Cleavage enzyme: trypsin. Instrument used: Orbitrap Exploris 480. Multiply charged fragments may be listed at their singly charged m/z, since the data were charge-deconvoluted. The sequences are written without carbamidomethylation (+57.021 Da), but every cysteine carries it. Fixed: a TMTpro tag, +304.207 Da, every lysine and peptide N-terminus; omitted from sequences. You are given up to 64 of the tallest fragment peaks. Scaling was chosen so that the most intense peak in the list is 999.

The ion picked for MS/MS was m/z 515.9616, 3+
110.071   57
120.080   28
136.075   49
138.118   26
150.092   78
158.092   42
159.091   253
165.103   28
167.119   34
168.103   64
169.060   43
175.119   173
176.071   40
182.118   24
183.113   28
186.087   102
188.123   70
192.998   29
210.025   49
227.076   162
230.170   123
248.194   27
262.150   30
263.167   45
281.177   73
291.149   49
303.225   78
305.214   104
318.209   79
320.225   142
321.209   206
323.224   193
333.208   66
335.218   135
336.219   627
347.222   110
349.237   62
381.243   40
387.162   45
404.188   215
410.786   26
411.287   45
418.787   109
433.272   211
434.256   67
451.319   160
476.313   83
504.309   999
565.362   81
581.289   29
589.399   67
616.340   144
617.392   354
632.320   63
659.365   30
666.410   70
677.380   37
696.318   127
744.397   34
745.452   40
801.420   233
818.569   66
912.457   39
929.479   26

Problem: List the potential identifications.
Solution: GAAIQGQVLGGDR, almost certain, 99%

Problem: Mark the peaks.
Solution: 504.309 (b(3)); 617.392 (b(4)); 801.420 (y(8)); 404.188 (y(4)); 433.272 (b(2)); 175.119 (y(1)); 616.340 (y(6)); 305.214 (whole tag); 476.313 (a(3)); 589.399 (a(4)); 387.162 (y(4)-NH3); 158.092 (y(1)-NH3); 745.452 (b(5)); 912.457 (y(9)-NH3); 744.397 (y(7)); 929.479 (y(9))

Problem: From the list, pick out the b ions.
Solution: b2, b3, b4 and b5.

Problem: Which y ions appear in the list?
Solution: y1, y4, y6, y7, y8 and y9.